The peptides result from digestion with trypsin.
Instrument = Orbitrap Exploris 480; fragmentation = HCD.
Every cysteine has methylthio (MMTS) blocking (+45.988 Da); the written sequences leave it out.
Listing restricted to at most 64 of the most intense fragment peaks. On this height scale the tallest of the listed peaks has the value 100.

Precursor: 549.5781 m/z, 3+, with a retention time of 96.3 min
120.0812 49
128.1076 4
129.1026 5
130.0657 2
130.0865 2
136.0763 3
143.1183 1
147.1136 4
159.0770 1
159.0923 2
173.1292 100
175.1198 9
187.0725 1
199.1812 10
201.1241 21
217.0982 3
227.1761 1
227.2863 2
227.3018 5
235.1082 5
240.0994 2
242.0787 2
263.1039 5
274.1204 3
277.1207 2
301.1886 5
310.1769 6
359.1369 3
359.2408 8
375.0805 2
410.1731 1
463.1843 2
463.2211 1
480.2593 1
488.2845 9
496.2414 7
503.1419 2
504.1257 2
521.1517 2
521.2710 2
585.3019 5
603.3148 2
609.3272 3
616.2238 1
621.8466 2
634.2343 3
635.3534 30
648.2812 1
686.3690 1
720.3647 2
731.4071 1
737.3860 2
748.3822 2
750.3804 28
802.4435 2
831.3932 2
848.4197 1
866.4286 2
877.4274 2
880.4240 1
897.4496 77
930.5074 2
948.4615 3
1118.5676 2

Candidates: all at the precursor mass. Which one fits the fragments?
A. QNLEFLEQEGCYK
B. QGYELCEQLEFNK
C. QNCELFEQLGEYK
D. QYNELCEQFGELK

C
Totals of matched b and y ions: 2 for A, 1 for B, 8 for C and 1 for D.

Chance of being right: 0.99
Identified fragments:
m/z 120.08: immonium F
m/z 129.10: y1-H2O+
m/z 130.09: y1-NH3+
m/z 136.08: immonium Y
m/z 147.11: y1+
m/z 310.18: y2+
m/z 375.08: b3-NH3+
m/z 496.24: y4+
m/z 503.14: b4-H2O+
m/z 504.13: b4-NH3+
m/z 521.15: b4+
m/z 609.33: y5+
m/z 616.22: b5-H2O+
m/z 634.23: b5+
m/z 720.36: y6-NH3+
m/z 737.39: y6+
m/z 848.42: y7-H2O+
m/z 866.43: y7+